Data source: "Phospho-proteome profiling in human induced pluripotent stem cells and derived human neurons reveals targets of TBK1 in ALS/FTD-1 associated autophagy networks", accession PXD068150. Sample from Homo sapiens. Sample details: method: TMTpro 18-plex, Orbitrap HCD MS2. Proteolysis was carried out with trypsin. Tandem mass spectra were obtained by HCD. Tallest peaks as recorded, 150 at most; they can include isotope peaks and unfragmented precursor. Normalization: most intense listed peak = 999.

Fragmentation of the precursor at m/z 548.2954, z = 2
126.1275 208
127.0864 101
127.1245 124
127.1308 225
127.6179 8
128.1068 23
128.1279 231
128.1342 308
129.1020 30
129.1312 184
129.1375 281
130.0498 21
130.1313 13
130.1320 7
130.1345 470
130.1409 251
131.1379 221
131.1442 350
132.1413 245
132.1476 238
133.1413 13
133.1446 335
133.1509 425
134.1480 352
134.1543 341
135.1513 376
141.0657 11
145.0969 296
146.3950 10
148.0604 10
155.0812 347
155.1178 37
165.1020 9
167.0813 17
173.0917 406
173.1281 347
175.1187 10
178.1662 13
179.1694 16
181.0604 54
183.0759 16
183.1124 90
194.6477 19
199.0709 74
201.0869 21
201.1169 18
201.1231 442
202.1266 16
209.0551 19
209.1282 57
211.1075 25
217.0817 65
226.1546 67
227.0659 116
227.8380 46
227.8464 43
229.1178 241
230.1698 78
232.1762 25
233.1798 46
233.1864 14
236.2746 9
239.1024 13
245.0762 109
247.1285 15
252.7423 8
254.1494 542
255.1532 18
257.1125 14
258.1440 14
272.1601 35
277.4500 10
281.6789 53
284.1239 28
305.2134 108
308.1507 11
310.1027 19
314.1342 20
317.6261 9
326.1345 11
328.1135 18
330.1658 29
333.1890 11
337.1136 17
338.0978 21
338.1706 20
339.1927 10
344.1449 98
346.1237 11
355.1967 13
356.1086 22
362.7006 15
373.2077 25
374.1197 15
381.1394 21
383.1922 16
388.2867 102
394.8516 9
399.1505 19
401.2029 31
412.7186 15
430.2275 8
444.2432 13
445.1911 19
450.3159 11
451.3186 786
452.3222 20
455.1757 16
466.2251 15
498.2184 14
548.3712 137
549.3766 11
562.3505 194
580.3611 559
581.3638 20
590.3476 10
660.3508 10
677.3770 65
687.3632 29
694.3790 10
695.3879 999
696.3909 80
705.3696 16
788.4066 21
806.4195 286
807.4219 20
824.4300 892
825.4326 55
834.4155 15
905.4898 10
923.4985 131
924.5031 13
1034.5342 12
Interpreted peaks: y3 695.39 | y4 824.43 | y1 451.32 | y2 580.36 | b3-H2O 254.15 | tag reporter 130.13 | int(TV) 201.12 | tag reporter 133.15 | b2 173.09 | tag reporter 135.15 | tag reporter 134.15 | tag reporter 131.14 | b2-H2O 155.08 | int(TV-CO) 173.13 | tag reporter 134.15 | tag reporter 133.14 | tag reporter 128.13 | a2 145.10 | y4-H2O 806.42 | tag reporter 129.14 | tag reporter 130.14 | tag reporter 132.14 | int(VE) 229.12 | tag reporter 132.15 | tag reporter 128.13 | tag reporter 127.13 | tag reporter 131.14 | tag reporter 126.13 | y2-H2O 562.35 | tag reporter 129.13 | y5 923.50 | tag reporter 127.12 | int(ED-H2O) 227.07 | int(ED) 245.08 | whole tag 305.21 | int(VED) 344.14 | int(TV-H2O) 183.11 | y3+i 696.39 | y3-H2O 677.38 | int(ED-CO) 217.08 | y4+i 825.43 | b3 272.16 | b4 401.20 | int(TVE) 330.17 | int(VE-H2O) 211.11 | a4 373.21 | int(EDE-H2O) 356.11 | y4-H2O+i 807.42 | y2+i 581.36 | y1+i 452.32 | int(TVED) 445.19 | b3-H2O+i 255.15 | b4-H2O 383.19 | int(TV)+i 202.13 | y4²⁺ 412.72 | int(EDE) 374.12 | b5-H2O 498.22 | y5+i 924.50 | tag reporter 133.14 | tag reporter 130.13 | int(VED-H2O) 326.13 | y5-H2O 905.49 | tag reporter 130.13
Ranked matches:
- ATVEDEK(+304.21) [0.98]
Calculated mass: 1094.5780 Da; Precursor error: -1.6 ppm; Intensity explained: 88%; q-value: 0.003; Protein match: Heat shock cognate 71 kDa protein (HSPA8, P11142); Location: 551-557; Protein's organism: Homo sapiens